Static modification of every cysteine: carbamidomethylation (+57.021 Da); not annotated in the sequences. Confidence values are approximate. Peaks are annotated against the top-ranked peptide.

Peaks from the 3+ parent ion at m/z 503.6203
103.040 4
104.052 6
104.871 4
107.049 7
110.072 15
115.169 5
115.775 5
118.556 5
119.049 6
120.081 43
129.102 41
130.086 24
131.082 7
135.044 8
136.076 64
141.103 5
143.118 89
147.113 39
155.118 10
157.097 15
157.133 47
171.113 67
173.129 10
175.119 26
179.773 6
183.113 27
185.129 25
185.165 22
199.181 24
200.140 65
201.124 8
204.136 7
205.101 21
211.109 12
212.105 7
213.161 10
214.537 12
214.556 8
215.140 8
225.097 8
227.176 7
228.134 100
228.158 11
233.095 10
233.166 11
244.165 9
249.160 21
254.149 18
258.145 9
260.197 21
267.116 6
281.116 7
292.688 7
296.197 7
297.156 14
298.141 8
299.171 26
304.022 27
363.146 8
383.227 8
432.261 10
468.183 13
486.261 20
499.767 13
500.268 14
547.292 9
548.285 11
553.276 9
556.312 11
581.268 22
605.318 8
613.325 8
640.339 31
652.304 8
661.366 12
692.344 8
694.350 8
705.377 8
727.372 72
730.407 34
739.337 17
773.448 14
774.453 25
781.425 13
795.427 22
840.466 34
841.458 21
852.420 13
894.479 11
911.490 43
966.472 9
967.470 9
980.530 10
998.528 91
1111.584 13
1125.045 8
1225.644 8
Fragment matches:
147.113 y1
260.197 y2
640.339 y5
727.372 y6
840.466 y7
911.490 y8
998.528 y9
499.767 y9^2
556.312 y10^2
1225.644 y11
613.325 y11^2
171.113 b2
129.102 y1-H2O
130.086 y1-NH3
486.261 y4-NH3
894.479 y8-NH3
661.366 y12-NH3^2
143.118 a2
299.171 int ALN
468.183 int SHNE
110.072 immonium H
500.268 y9^2 M+1
Peptide matches:
1. VALNLSAISHNELK, probability 0.99
PTMs: none | Intensity explained: 38% | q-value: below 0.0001 | Species: Helicobacter cinaedi | Neutral mass: 1507.839 Da | Stretches of unproven order: V1-A2, H10-E12

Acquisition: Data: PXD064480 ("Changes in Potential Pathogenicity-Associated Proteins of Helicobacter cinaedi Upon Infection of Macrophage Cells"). The specimen is from Helicobacter cinaedi CCUG 18818 = ATCC BAA-847. Recorded for this sample: strain: ATCC BAA-847. enzyme=trypsin. Data acquired on Q Exactive HF.